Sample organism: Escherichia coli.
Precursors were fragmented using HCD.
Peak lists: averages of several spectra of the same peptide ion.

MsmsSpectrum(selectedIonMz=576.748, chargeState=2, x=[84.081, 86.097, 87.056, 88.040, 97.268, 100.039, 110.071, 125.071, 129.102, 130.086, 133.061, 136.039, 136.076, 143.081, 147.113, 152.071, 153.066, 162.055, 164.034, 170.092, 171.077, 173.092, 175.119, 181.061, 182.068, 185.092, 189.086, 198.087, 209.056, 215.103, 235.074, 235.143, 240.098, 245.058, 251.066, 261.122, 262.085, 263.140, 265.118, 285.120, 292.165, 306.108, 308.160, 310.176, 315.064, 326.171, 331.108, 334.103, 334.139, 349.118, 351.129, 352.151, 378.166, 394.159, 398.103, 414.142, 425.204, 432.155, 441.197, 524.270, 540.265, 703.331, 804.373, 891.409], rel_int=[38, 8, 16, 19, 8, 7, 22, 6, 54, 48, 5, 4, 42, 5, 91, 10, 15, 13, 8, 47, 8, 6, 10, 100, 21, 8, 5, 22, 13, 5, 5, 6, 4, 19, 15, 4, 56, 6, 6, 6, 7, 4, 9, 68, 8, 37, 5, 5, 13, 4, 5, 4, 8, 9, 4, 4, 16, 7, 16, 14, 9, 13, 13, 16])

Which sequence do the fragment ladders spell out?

Given a precursor m/z of 576.748 and a charge of 2+, the neutral mass equals 1151.481 Da.

y series, C-terminal end first, starting from the mass of water plus a proton (19.018):
y1 147.113: +128.095 = K
y2 310.176: +163.063 = Y
y3 425.204: +115.028 = D
y4 524.270: +99.066 = V
y5 703.331: +179.061 = Y(+15.99)
y6 804.373: +101.042 = T
y7 891.409: +87.036 = S
Final y -> MH+: 261.08 = possibly M(+15.99) + N

From the N-terminus, the b series, with one proton (1.007) as its origin:
b2 262.085: +261.078 = possibly M(+15.99) + N
b3 349.118: +87.033 = S

The steps fix [261.078]STY[Oxidation]VDYK, where a mass stands for residues that they leave open.

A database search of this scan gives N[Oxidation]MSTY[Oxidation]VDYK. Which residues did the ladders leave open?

261.078: N[Oxidation]M, 261.078 by calculation
Its calculated mass is 1151.480 Da, and the precursor gives 1151.481.

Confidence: almost certain
Fragment matches:
147.113: y1
310.176: y2
262.085: b2
129.102: y1-H2O
130.086: y1-NH3
136.076: imm(Y)
84.081: imm(K-NH3)
88.040: imm(D)
245.058: b2-NH3
425.204: y3
891.409: y7
524.270: y4
703.331: y5
804.373: y6
394.159: int Y[Oxidation]VD
378.166: int VDY
292.165: y2-H2O
432.155: b4-H2O
331.108: b3-H2O
349.118: b3